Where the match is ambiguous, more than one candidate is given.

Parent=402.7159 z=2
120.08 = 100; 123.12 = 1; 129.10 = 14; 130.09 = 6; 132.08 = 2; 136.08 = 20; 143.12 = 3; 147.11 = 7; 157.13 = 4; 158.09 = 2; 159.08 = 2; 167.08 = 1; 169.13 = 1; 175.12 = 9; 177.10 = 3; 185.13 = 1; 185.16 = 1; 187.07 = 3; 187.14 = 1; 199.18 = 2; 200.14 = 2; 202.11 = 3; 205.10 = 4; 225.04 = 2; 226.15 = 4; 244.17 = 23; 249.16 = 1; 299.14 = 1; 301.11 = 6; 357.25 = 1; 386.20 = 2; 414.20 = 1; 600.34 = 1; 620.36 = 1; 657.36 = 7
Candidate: FGENLPK
Reliability: near certain, 98%
PTMs: none
Elemental formula: C37H57N9O11
Mass error: -0.6 ppm
Bonds covered: 4 of 6
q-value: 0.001
Peak identities: y1 = 147.11 | y2 = 244.17 | y5 = 600.34 | y6 = 657.36 | b2 = 205.10 | y1-H2O = 129.10 | y1-NH3 = 130.09 | y2-H2O = 226.15 | a2 = 177.10 | internal GE-CO = 159.08 | internal GE = 187.07 | internal GEN = 301.11 | immonium F = 120.08

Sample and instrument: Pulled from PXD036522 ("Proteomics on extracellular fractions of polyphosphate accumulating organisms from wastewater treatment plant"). Digestion: trypsin. How were the spectra acquired? On Q Exactive, using HCD.